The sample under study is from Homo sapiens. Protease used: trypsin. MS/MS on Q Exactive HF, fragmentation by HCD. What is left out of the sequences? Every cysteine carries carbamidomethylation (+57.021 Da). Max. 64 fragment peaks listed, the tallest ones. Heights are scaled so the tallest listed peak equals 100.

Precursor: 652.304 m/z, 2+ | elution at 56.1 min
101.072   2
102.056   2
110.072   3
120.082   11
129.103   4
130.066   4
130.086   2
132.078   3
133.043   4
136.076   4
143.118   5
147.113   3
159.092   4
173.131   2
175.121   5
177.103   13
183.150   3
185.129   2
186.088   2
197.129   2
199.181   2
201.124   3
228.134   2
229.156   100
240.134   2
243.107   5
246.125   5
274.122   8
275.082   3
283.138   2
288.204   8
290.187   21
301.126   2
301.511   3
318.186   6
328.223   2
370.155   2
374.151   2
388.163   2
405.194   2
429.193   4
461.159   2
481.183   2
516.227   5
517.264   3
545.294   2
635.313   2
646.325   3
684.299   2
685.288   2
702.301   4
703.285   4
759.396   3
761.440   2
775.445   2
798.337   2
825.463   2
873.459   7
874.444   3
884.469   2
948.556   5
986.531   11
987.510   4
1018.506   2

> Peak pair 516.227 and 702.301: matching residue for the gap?
Gap: 186.074 | Match: tryptophan (W) | Residue mass: 186.079

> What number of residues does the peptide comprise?
Residue count: 10.

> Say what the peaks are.
m/z 101.07: Q immonium
m/z 133.04: C(cam) immonium
m/z 159.09: W immonium
m/z 229.16: y2
m/z 246.13: a2
m/z 274.12: b2
m/z 328.22: y3
m/z 370.16: b3-H2O
m/z 374.15: int. NCV
m/z 388.16: b3
m/z 429.19: int. WNQ
m/z 461.16: int. WNC
m/z 516.23: b4
m/z 684.30: b5-H2O
m/z 702.30: b5
m/z 798.34: b6-H2O

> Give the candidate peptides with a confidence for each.
SWNQWNCVPL (0.99)

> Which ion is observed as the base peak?
It is y2 at m/z 229.156: the last 2 residues (PL), charge 1+.

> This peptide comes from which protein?
Glycine N-acyltransferase (GLYAT, Q6IB77), residues 287 to 296.

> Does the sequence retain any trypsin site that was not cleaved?
None were missed.

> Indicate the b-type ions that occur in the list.
b2, b3, b4 and b5.